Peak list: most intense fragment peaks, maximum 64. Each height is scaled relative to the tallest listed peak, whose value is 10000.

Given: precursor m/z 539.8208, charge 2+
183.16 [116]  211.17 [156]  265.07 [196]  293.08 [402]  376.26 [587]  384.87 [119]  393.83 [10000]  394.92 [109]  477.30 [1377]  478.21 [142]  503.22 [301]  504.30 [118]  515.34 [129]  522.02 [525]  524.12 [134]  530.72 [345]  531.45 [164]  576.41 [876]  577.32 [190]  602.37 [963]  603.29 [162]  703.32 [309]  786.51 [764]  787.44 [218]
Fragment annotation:
ion	m/z
a2	265.07
b2	293.08
y1	376.26
y5++	393.83
y2	477.30
y2 M+1	478.21
b4	503.22
b4 M+1	504.30
precursor-H2O++	530.72
y3	576.41
y3 M+1	577.32
b5	602.37
b5 M+1	603.29
b6	703.32
y5	786.51
y5 M+1	787.44
Sequence: YEPIVTK(tmt)
Confidence in the match: firm
Modified residues: a TMT 6/10/11-plex tag on K7; Chemical formula: C48[13C]4H84N9[15N]O14; Calculated mass: 1077.6273 Da; Mass error: -0.2 ppm; Cleavages seen: 4 of 6; Protein's organism: Homo sapiens; Measured neutral mass: 1077.627 Da; Stretches of unproven order: Y1-E2, P3-I4

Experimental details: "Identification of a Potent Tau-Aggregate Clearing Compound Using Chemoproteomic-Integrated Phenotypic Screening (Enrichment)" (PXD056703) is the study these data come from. Origin (species): Homo sapiens. Recorded for this sample: strain: SH-SY5Y; material: cell lysate; extract: streptavidin enrichment of probe-labelled proteins. Cleaved with trypsin. MS instrument: Orbitrap Fusion Lumos | fragmentation: CID. Low-resolution MS/MS; allow 0.5 m/z on fragment masses.